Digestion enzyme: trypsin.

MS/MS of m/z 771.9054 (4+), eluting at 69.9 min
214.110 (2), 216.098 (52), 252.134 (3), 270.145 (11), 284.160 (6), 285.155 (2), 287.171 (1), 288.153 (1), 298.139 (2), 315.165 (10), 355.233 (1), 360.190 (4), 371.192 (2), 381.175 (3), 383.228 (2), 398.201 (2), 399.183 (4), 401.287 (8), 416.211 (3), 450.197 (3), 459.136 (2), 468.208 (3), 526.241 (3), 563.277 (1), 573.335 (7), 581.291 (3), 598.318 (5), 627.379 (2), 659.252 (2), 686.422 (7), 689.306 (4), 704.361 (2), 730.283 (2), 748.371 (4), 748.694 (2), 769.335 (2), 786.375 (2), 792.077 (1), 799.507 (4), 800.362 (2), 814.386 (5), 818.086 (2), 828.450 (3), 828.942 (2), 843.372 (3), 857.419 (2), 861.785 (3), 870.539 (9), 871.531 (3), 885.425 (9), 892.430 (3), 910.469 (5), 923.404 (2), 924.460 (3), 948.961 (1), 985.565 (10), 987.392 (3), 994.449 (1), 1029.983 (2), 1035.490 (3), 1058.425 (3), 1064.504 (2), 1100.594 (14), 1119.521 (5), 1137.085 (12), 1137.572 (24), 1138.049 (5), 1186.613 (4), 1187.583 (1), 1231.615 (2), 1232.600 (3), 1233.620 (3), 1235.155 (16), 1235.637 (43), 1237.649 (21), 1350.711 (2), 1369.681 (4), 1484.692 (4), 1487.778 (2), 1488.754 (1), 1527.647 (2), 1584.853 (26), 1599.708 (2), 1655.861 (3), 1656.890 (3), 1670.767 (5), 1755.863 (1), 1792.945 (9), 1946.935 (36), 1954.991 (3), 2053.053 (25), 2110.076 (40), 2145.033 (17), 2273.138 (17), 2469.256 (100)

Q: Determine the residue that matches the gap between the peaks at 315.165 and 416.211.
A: The gap comes to 101.046. The residue that fits is threonine (T), residue mass 101.048.

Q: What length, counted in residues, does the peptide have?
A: 28 residues long.

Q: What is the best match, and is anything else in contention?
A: TNVTSIPVYGPYHAPHLHDDALIGDILR - almost certain, 99%

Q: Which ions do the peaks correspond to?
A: y3 at 401.287, y5 at 573.335, y5 2+ at 287.171, y6 at 686.422, y7 at 799.507, y8 at 870.539, y9 at 985.565, y10 at 1100.594, y11 at 1237.649, y13 at 1487.778, y14 at 1584.853, y15 at 1655.861, y15 2+ at 828.450, y16 at 1792.945, y16 3+ at 598.318, y18 at 2053.053, y19 at 2110.076, y20 at 2273.138, y20 2+ at 1137.085, y21 2+ at 1186.613, y22 at 2469.256, y22 2+ at 1235.155, b2 at 216.098, b3 at 315.165, b4 at 416.211, b17 2+ at 924.460, b3-NH3 at 298.139, b4-H2O at 398.201, b4-NH3 at 399.183, int(VTS-H2O) at 270.145, int(VTS) at 288.153, int(ALIG) at 355.233, int(PVY) at 360.190